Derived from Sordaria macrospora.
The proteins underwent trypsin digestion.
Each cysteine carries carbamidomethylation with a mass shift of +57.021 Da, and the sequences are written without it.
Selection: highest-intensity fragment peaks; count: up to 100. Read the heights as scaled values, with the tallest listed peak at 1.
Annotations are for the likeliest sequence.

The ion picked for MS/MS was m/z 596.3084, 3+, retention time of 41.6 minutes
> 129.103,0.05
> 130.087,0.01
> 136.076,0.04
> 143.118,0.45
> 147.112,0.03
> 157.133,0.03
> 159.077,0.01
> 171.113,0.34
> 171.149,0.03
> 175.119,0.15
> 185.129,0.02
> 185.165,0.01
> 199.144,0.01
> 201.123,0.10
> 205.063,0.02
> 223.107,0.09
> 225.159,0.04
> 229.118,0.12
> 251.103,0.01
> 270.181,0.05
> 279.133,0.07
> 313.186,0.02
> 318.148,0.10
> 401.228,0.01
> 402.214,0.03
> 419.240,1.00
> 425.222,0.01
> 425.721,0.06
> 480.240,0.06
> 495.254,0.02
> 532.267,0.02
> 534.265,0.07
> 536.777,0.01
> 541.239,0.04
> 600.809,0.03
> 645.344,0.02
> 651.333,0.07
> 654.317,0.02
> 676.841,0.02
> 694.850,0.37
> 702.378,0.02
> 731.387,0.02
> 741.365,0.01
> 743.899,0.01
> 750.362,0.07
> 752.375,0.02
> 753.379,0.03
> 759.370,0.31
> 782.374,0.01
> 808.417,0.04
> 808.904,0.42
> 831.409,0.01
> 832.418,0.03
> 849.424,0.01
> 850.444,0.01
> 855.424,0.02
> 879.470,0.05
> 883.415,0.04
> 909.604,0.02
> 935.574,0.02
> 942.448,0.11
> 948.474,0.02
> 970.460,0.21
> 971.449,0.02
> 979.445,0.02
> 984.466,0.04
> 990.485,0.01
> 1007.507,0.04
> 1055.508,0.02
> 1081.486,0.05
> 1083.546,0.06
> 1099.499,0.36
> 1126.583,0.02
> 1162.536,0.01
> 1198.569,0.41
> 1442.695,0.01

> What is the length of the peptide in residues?
The peptide is 16 residues long.

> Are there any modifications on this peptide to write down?
Modifications to report: none.

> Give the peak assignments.
175.119 (y1 +R); 419.240 (y3 +PF); 534.265 (y4 +D); 480.240 (y8²⁺); 536.777 (y9²⁺ +L); 600.809 (y10²⁺ +Q); 651.333 (y11²⁺ +T); 694.850 (y12²⁺ +S); 759.370 (y13²⁺ +E); 808.904 (y14²⁺ +V); 171.113 (b2 +AV); 270.181 (b3 +V); 401.228 (y3-H2O); 402.214 (y3-NH3); 942.448 (y8-NH3); 750.362 (y13-H2O²⁺); 143.118 (a2); 171.149 (VV-CO internal); 199.144 (VV internal); 201.123 (VE-CO internal); 229.118 (VE internal); 541.239 (PGRDD internal)

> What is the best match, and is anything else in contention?
AVVESTQLPGRDDPFR (confidence 0.99)

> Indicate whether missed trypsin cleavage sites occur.
Yes, 1: after R11.

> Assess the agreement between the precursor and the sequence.
The theoretical m/z is 596.3076, which gives an error of +1.3 ppm.

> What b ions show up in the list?
b2 and b3.